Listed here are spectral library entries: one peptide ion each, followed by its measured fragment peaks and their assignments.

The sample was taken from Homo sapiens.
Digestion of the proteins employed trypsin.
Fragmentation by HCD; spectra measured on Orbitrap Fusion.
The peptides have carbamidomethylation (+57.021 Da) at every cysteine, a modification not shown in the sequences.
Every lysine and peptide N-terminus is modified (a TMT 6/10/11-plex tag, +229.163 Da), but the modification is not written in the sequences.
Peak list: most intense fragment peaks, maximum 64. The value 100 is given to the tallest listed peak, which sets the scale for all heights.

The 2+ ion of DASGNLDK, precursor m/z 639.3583
155.13	3	?
156.12	3	?
157.13	3	?
173.15	8	?
175.12	4	?
175.16	5	?
186.15	6	?
188.16	6	?
222.16	3	?
226.27	8	?
229.17	3	?
230.17	100	tag ion
247.20	3	?
248.18	7	?
255.15	3	?
273.21	10	?
301.18	3	?
318.21	6	?
319.21	5	?
345.20	33	b1
359.21	5	?
376.27	67	y1
388.24	12	a2
416.23	16	b2
430.76	12	?
432.23	4	?
473.33	11	?
475.27	5	a3
491.30	12	y2
503.27	12	b3
560.29	9	b4
572.40	4	?
575.29	4	?
604.39	8	y3
612.35	5	?
630.35	5	precursor-18^2+
630.84	8	precursor-17^2+
646.33	4	a5
674.33	22	b5
705.40	5	?
706.40	7	?
718.43	5	y4
759.42	6	a6
775.44	9	y5
787.42	11	b6
788.40	3	?
804.46	6	?
845.49	3	?
860.51	10	?
862.48	10	y6
902.44	34	b7
920.46	11	?
921.45	3	?
933.51	15	y7
1048.53	10	?
1049.56	5	?
1101.57	3	?
1102.55	7	?
1104.58	6	?
1119.57	26	?
1120.57	28	?
1121.58	30	?
1122.58	31	?
1123.59	40	?
Confidence: almost certain

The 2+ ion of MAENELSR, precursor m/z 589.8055
133.95	6	?
158.09	34	y1-17
175.12	96	y1
175.16	10	?
186.16	6	?
188.16	13	?
226.26	30	?
226.29	17	?
230.17	100	tag ion
244.09	9	?
245.12	22	y2-17
248.18	13	?
262.15	7	y2
317.20	11	?
333.22	11	a1
361.21	20	b1
375.23	16	y3
376.28	17	?
388.27	7	?
404.24	6	?
416.27	9	?
432.25	16	b2
459.24	9	?
460.24	30	?
473.74	6	?
529.36	16	?
558.34	7	?
561.29	46	b3
575.34	9	?
580.81	7	?
618.32	15	y5
628.41	8	?
675.33	36	b4
693.41	10	?
776.38	18	a5
804.38	52	b5
818.40	23	y7
917.46	15	b6
949.44	12	?
1003.47	11	?
1004.48	18	b7
1006.46	14	?
1007.44	10	?
1020.50	36	?
1021.49	75	?
1022.48	79	?
1024.48	62	?
Confidence: almost certain